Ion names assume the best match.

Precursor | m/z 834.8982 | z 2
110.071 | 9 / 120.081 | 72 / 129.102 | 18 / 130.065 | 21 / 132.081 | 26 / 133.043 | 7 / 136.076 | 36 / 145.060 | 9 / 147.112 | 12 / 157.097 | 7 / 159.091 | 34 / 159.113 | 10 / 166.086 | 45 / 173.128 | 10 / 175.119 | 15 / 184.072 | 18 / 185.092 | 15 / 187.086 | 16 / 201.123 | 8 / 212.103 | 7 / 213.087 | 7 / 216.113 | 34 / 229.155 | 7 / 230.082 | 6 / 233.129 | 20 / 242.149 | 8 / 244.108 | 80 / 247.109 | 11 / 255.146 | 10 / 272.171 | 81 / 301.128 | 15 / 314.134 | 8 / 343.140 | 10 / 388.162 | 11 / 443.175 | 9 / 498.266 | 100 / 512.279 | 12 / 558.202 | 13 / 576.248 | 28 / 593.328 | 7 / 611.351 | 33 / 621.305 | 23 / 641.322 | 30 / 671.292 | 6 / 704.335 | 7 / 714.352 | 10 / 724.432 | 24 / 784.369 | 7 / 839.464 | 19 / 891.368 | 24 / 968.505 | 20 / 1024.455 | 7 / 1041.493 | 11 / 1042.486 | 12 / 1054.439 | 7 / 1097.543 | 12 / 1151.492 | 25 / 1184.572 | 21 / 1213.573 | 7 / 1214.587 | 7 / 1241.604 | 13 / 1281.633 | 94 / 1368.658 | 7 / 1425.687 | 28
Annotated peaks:
ion	m/z
y1	175.119
y2	272.171
y4	498.266
y5	611.351
y6	724.432
y7	839.464
y8	968.505
y9	1097.543
y10	1184.572
y11	1281.633
y11++	641.322
y12	1368.658
y13	1425.687
b2	244.108
b3	301.128
b4	388.162
y2-NH3	255.146
y13-H2O++	704.335
a2	216.113
int GS	145.060
int SP-CO	157.097
int SP	185.092
int PSE	314.134
int PSEE	443.175
int PSEED	558.202
int PSEEDL	671.292
imm(W)	159.091
Proposed sequence: GWGSPSEEDLLPEPR (confidence 99%)
Elemental formula: C73H109N19O26; Error: +1.6 ppm; Share of listed intensity explained: 56%; Bond coverage: 12 of 14; Source protein: Serine protease 27 (PRSS27, Q9BQR3); Location: 162-176; Precursor neutral mass: 1667.782 Da; Order not fixed by the main ion series: G1-W2, P12-E13

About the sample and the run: The analysed material came from Homo sapiens. For these spectra the fragmentation method was HCD.